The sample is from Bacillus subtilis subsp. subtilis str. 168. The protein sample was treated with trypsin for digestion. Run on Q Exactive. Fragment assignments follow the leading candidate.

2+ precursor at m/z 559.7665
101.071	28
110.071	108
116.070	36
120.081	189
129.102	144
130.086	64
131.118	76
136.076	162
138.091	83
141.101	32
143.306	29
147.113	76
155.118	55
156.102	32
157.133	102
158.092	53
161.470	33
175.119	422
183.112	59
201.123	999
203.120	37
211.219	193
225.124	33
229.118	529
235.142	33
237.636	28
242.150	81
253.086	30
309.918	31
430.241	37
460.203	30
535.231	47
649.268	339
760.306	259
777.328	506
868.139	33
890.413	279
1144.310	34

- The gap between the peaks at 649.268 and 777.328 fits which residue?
  Gap of 128.060 observed, consistent with residue mass 128.059 for glutamine (Q).

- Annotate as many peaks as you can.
  175.119  y1 +R
535.231  y4 +NMD
649.268  y5 +N
777.328  y6 +Q
890.413  y7 +I
229.118  b2 +DL
158.092  y1-NH3
760.306  y6-NH3
201.123  a2
242.150  int IQ
101.071  imm Q

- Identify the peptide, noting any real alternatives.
  DLIQNNMDR
ID confidence: 99%

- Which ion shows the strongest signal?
  The m/z 201.123 peak is a2, meaning the first 2 residues (DL), charge 1+, minus CO.

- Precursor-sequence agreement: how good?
  The calculated m/z comes out at 559.7666, for an error of -0.1 ppm.

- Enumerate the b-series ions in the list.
  b2.